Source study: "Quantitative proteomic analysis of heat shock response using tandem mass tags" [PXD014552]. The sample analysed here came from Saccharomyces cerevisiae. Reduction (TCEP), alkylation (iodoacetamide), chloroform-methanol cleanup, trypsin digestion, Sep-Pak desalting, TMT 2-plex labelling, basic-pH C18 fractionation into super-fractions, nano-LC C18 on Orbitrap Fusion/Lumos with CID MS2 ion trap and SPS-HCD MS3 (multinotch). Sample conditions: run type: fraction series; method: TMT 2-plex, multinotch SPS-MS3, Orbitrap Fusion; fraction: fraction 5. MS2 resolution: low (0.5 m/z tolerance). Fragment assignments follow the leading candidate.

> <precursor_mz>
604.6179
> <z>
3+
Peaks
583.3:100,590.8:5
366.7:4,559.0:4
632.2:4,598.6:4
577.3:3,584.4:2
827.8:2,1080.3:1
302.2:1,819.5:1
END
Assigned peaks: no assignments
Potential peptides: no peptide assigned